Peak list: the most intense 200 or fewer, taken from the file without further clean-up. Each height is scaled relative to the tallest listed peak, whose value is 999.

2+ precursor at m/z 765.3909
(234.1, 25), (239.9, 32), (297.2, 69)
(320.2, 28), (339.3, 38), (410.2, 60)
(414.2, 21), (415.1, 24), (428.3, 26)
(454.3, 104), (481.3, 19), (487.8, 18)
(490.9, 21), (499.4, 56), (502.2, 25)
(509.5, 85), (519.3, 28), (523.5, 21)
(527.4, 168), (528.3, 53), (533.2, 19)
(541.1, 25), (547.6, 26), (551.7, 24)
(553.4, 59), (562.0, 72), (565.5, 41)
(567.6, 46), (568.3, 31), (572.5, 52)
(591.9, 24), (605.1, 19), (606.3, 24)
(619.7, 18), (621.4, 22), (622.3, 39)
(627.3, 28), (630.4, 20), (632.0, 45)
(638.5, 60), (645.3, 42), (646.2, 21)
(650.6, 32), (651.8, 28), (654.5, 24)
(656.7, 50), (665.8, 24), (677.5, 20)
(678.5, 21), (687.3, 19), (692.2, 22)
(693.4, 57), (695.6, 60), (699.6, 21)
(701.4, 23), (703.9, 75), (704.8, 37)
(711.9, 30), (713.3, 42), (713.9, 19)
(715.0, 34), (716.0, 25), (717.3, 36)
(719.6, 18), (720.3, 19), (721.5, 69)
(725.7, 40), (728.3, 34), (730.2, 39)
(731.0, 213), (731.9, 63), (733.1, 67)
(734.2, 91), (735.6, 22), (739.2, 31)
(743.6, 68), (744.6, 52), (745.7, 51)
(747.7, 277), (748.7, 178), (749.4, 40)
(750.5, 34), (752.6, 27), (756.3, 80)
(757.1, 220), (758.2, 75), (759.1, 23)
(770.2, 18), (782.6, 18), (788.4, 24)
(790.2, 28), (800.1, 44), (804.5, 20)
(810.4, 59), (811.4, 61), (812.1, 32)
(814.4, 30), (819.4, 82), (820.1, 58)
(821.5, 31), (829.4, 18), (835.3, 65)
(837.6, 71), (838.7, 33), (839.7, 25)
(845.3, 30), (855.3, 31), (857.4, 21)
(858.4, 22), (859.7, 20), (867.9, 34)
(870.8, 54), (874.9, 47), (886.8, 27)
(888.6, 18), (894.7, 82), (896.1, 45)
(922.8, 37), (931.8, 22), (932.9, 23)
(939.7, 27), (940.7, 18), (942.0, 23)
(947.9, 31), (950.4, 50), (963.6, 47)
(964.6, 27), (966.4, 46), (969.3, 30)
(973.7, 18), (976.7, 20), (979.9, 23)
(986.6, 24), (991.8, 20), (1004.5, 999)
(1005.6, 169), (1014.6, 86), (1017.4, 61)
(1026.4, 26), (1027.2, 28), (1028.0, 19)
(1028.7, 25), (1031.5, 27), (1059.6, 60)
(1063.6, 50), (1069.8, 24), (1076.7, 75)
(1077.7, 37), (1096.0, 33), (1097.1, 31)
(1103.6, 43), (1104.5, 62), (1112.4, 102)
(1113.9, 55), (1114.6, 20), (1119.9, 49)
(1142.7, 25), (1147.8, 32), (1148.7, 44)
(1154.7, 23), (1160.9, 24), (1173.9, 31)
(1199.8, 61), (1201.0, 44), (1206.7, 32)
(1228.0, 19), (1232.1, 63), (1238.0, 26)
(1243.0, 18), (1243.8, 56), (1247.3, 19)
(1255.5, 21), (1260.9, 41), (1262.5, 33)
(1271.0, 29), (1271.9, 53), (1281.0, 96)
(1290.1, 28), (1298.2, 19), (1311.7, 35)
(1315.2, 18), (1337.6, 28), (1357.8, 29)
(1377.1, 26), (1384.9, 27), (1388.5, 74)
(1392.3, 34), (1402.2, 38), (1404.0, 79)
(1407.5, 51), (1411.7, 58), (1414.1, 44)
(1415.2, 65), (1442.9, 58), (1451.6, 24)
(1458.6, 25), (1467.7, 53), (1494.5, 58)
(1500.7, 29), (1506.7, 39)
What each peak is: 454.3 = y4 | 638.5 = y6 | 837.6 = y8 | 1112.4 = y10 | 693.4 = b7 | 819.4 = y8-H2O | 756.3 = parent-H2O(2+) | 838.7 = y8+i
ID: GTTASQM[Oxidation]AQALALDK[Label:13C(6)15N(2)] - very strong
Modified residues: oxidation on M7 and a heavy SILAC label on K15 | Theoretical neutral mass: 1528.7647 Da | Explained intensity: 6% | Backbone bonds with an ion: 4 of 14

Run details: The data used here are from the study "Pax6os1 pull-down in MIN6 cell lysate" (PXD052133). Species sampled: Mus musculus. Sample conditions: strain: MIN6; material: cell lysate; treatment: RNA pull-down; bait: Pax6os1 (heavy) mixed with Slc16a1 3' UTR control (light). The proteins were cleaved with trypsin. The measurements used Orbitrap Fusion as the mass spectrometer and CID for fragmentation. The fragment scans are low resolution (about ±0.5 m/z).